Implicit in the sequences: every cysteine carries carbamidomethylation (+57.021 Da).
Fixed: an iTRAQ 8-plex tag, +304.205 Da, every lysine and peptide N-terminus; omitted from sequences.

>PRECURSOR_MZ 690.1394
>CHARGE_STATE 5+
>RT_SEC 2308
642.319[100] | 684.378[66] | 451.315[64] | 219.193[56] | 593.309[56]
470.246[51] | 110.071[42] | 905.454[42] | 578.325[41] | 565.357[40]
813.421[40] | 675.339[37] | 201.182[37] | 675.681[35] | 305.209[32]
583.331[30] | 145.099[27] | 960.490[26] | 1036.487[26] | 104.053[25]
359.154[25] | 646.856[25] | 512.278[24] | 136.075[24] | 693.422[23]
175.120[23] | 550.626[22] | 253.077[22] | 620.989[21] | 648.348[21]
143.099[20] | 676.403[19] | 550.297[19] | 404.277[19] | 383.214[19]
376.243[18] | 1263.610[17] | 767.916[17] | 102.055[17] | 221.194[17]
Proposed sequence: KSTDDHLENEM[Oxidation]VFDSNFETLSHAR (confidence 99%)
Formula: C133[13C]14H228N40[15N]2O51S | Calculated mass: 3445.6670 Da | Explained intensity: 51% | Bonds covered: 14 of 23 | Precursor neutral mass: 3445.661 Da
Peak assignments: 102.06 immonium E | 104.05 immonium M | 110.07 immonium H | 175.12 y1 | 383.21 y3 | 470.25 y4 | 512.28 b8+++ | 550.30 b9+++ | 578.33 b5++ | 583.33 y5 | 593.31 b10+++ | 642.32 b11+++ | 646.86 b6++ | 675.34 b12+++ | 684.38 y6 | 767.92 b8++ | 813.42 y7 | 960.49 y8

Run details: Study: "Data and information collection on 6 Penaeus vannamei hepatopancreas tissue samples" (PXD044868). The sample under study is from Penaeus vannamei. Experimental condition: material: hepatopancreas; treatment: white spot syndrome virus infection; time: 12 h post infection. The proteins were cleaved with trypsin. MS/MS acquired on Q Exactive HF.